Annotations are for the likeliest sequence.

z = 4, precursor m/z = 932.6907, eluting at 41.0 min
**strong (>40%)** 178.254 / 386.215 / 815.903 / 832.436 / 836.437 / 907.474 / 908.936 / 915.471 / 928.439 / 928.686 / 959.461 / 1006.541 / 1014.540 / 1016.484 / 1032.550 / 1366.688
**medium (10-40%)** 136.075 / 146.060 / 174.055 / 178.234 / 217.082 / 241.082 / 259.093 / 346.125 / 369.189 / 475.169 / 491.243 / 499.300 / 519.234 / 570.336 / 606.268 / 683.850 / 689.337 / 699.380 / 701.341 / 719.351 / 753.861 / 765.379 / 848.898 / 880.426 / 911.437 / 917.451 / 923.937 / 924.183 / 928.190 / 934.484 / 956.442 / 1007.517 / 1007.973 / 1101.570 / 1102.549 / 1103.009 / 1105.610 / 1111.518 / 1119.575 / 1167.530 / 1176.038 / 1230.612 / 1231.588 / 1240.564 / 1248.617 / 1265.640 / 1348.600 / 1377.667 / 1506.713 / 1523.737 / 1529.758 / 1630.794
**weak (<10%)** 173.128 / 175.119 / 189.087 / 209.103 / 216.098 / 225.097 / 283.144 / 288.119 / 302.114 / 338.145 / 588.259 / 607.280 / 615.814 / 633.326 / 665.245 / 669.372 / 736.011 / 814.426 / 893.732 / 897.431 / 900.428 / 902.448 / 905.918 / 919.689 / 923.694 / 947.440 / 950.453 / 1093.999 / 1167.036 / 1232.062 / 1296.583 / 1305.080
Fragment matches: {"175.119": "y1 +R", "386.215": "y3 +PN", "499.300": "y4 +L", "570.336": "y5 +A", "699.380": "y6 +E", "836.437": "y7 +H", "907.474": "y8 +A", "1006.541": "y9 +V", "1105.610": "y10 +V", "1265.640": "y11 +C(cam)", "633.326": "y11^2+", "1366.688": "y12 +T", "683.850": "y12^2+", "1529.758": "y13 +Y", "765.379": "y13^2+", "1630.794": "y14 +T", "815.903": "y14^2+", "880.426": "y15^2+ +E", "908.936": "y16^2+ +G", "959.461": "y17^2+ +T", "1016.484": "y18^2+ +N", "1111.518": "y19^2+ +W(kyn)", "1176.038": "y20^2+ +E", "1240.564": "y21^2+ +E", "1305.080": "y22^2+ +E", "1348.600": "y23^2+ +S", "519.234": "b4", "606.268": "b5 +S", "719.351": "b6 +I", "832.436": "b7 +L", "1032.550": "b9 +TV", "1119.575": "b10 +S", "1248.617": "b11 +E", "1377.667": "b12 +E", "689.337": "b12^2+", "1506.713": "b13 +E", "753.861": "b13^2+", "848.898": "b14^2+ +W(kyn)", "905.918": "b15^2+ +N", "956.442": "b16^2+ +T", "1232.062": "b21^2+", "369.189": "y3-17", "900.428": "y16-17^2+", "950.453": "y17-18^2+", "1007.973": "y18-17^2+", "1103.009": "y19-17^2+", "1167.036": "y20-18^2+", "1167.530": "y20-17^2+", "588.259": "b5-18", "701.341": "b6-18", "814.426": "b7-18", "915.471": "b8-18", "1014.540": "b9-18", "1101.570": "b10-18", "1230.612": "b11-18", "615.814": "b11-18^2+", "947.440": "b16-18^2+", "283.144": "a2", "491.243": "a4", "928.190": "parent-18^4+", "928.439": "parent-17^4+", "189.087": "int(SE-28)", "209.103": "int(AH)", "216.098": "int(NT)", "217.082": "int(SE)", "225.097": "int(HS)", "241.082": "int(EE-18)", "259.093": "int(EE)", "288.119": "int(TGE)", "338.145": "int(AHE)", "346.125": "int(SEE)", "475.169": "int(SEEE)", "136.075": "immonium Y", "928.686": "parent-17^4+ isotope"}
Best hit: YFAHSILTVSEEEW(kyn)NTGETYTC(cam)VVAHEALPNR
Match probability: 0.90
Modifications: oxidation to kynurenine on W14 and carbamidomethylation on C22 | Chemical formula: C164H243N43O55S | Theoretical neutral mass: 3726.7260 Da | Mass error: +2.1 ppm | Share of listed intensity explained: 84% | Protein's organism: Homo sapiens

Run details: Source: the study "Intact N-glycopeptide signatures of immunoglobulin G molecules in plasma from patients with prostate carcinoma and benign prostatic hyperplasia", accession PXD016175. The sample material stems from Homo sapiens. The sample: material: blood plasma, purified IgG; clinical group: prostate carcinoma; extract: HILIC N-glycopeptide enrichment. Protease: trypsin. Instrument: Orbitrap Fusion Lumos (fragmentation by HCD).